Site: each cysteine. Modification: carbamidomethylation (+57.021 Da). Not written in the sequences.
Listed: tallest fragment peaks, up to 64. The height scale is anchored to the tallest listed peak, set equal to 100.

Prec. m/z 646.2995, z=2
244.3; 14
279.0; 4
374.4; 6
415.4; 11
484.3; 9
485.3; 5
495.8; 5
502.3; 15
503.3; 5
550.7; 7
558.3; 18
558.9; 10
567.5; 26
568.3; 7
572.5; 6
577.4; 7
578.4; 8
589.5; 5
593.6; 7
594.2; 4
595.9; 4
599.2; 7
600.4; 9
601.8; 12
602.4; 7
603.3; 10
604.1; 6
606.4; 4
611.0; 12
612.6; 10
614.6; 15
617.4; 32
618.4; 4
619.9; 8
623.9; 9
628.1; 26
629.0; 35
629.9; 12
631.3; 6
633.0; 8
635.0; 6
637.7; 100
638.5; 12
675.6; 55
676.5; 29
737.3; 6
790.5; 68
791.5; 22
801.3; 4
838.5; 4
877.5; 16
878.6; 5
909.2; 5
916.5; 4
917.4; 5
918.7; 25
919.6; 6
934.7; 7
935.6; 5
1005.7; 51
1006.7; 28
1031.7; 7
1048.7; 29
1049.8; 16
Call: ASQSQDPYGNPK
Match confidence: 0.99
Modified residues: none | Chemical formula: C54H82N16O21 | Matched intensity: 62%
Peak labels: 244.3 y2 | 415.4 y4 | 578.4 y5 | 675.6 y6 | 790.5 y7 | 918.7 y8 | 1005.7 y9 | 567.5 y10^2 | 611.0 y11^2 | 374.4 b4 | 502.3 b5 | 617.4 b6 | 877.5 b8 | 934.7 b9 | 484.3 b5-18 | 600.4 b6-17 | 916.5 b9-18 | 917.4 b9-17 | 589.5 a6 | 637.7 parent-18^2 | 618.4 b6 13C | 676.5 y6 13C | 791.5 y7 13C | 878.6 b8 13C | 919.6 y8 13C | 935.6 b9 13C | 1006.7 y9 13C

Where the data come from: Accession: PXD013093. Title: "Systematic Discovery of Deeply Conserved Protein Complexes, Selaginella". Species of origin: Selaginella moellendorffii. Sample details: run type: fraction series; material: green tissue; extract: native protein extract, size exclusion chromatography; fraction: SEC fraction 33. The sample was digested using trypsin. Acquisition was done on Orbitrap Fusion Lumos. Low-resolution MS/MS; allow 0.5 m/z on fragment masses.